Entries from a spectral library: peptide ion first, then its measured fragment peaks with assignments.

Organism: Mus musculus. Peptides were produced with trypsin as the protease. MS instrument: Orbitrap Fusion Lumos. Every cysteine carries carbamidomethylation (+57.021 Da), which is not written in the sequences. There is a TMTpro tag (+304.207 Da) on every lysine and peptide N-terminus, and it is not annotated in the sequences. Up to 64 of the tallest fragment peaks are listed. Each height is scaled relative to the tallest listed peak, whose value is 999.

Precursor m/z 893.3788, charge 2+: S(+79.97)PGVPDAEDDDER
136.06|50 138.05|47 152.06|78 158.09|32[y1-NH3] 175.12|264[y1]
196.11|33 204.09|42 213.09|36[internal PD] 224.10|48 230.17|100
248.19|114 281.12|73 284.12|38[internal PDA] 286.15|43[y2-H2O] 287.13|47[y2-NH3]
304.16|999[y2] 305.21|91[tag ion] 352.20|85 374.24|754 380.19|51
392.25|154 402.16|30[y3-NH3] 413.17|50[internal PDAE] 419.19|282[y3] 528.19|75[internal PDAED]
528.31|101[b3-H3PO4] 534.22|273[y4] 599.38|228 617.39|55 627.38|257[b4-H3PO4]
643.22|52[internal PDAEDD] 645.39|92 649.24|124[y5] 697.36|49[a4] 725.35|74[b4]
740.24|30 758.25|91 831.31|35[y7-H2O] 835.38|78 839.46|80[b6-H3PO4]
844.39|616[p-H3PO4 2+] 849.32|719[y7] 853.39|291 947.32|33[y8-NH3] 964.35|47[y8]
1001.37|41 1011.39|29 1043.39|51[y9-H2O] 1044.37|43[y9-NH3] 1061.40|633[y9]
1160.47|51[y10] 1217.49|67[y11] 1228.50|38 1296.53|60[y12-H2O] 1314.54|580[y12]
1383.56|35 1384.61|60[b11-H3PO4] 1440.58|144 1513.63|197 1527.63|124
1531.65|827 1546.64|30 1549.66|185 1559.64|37
Estimated probability: 99%